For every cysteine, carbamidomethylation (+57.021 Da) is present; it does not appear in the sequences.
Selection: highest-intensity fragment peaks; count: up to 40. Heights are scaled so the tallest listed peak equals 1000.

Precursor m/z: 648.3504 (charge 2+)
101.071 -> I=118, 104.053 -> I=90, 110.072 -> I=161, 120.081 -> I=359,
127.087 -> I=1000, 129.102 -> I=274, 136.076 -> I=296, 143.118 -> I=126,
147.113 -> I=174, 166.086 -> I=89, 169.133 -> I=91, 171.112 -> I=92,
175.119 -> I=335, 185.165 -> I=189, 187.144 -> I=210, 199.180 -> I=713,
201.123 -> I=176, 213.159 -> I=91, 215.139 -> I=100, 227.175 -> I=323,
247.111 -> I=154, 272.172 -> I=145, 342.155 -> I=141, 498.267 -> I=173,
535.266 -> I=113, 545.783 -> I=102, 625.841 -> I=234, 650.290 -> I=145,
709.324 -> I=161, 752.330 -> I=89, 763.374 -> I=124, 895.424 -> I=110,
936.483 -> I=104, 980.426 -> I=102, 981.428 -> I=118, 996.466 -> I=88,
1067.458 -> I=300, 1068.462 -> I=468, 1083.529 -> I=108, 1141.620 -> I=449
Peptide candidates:
- VIDELDLPPER, probability 0.85
- anything else, probability 0.15
Modified residues: none; Formula: C57H94N14O20; Error: +7.2 ppm; Bond coverage: 3 of 10; Measured neutral mass: 1294.686 Da
Fragment annotation:
y1+ 175.119
a2+ 185.165
b2+ 213.159
y4+ 498.267
y9+ 1083.529
Likely interfering peptide: LLSGCLDCLSR, 2+, precursor 647.32. Ions: b2+ 227.175, y4+ 535.266, y5+ 650.290, y6+ 763.374, y8+ 980.426, y9+ 1067.458

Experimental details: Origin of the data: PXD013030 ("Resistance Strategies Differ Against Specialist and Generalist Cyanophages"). Sample conditions: organism: Synechococcus; treatment: cyanophage infection. Cleavage enzyme: trypsin. Acquisition details: instrument Q Exactive, fragmentation HCD.